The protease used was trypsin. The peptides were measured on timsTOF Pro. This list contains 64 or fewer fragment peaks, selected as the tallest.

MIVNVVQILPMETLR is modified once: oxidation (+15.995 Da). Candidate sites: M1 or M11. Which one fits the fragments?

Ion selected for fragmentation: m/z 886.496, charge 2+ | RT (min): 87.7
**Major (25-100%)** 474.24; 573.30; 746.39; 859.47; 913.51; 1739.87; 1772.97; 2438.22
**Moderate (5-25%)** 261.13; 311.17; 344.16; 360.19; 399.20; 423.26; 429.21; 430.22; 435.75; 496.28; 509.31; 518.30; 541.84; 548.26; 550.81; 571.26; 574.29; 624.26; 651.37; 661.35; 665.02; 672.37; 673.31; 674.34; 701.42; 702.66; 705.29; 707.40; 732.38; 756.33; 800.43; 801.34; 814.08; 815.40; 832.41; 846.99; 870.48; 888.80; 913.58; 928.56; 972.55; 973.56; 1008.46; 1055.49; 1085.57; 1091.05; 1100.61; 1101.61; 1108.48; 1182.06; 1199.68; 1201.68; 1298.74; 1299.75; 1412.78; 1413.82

M1 accounts for b5 at 573.30, y6 at 746.39 and y7 at 859.47, which M11 cannot do. The site turns out to be M1: M(ox)IVNVVQILPMETLR.

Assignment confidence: 0.99
Marked peaks: 746.39 = y6; 573.30 = b5; 859.47 = y7; 474.24 = b4; 913.51 = b8; 1199.68 = y10; 672.37 = b6; 1101.61 = y9 isotope; 800.43 = b7; 1100.61 = y9; 1412.78 = y12; 972.55 = y8; 360.19 = b3; 550.81 = y9^2; 518.30 = y4; 1298.74 = y11; 1299.75 = y11 isotope; 261.13 = b2